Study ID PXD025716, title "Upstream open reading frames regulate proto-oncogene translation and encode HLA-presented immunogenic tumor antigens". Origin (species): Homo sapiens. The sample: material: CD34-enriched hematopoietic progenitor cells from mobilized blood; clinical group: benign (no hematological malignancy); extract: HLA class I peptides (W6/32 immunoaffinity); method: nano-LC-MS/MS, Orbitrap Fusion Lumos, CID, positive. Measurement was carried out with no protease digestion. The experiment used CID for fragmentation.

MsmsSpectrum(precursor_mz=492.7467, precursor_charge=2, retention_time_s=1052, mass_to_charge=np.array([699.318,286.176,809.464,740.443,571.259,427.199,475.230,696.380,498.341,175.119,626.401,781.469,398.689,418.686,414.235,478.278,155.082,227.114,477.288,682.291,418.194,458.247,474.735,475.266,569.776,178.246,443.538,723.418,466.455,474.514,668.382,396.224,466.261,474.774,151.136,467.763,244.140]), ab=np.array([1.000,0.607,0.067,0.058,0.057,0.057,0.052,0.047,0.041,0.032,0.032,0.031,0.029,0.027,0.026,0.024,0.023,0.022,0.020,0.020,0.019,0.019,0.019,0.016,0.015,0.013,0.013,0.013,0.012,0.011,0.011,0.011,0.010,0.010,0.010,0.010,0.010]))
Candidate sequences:
1. GRNNEQPGL (confidence 0.99)
Mods: none
Theoretical neutral mass: 983.4785 Da
Error: +0.4 ppm
Explained intensity: 75%
Bonds covered: 4 of 8
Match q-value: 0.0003
Protein: Ubiquitin carboxyl-terminal hydrolase 15 (USP15, Q9Y4E8)
Order not shown by the fragments: G1-E5
Marked peaks: 699.318 b6, 286.176 y3, 571.259 b5, 427.199 b8^2+, 398.689 b7^2+, 418.686 b8-NH3^2+, 414.235 y4, 155.082 internal PG, 682.291 b6-NH3, 418.194 b8-H2O^2+, 396.224 y4-H2O
Likely interfering peptide: SRNGAPLLR, 2+, precursor 492.29. Ions: 175.119 y1, 244.140 b2, 498.341 y4, 626.401 y6, 696.380 b7, 740.443 y7, 809.464 b8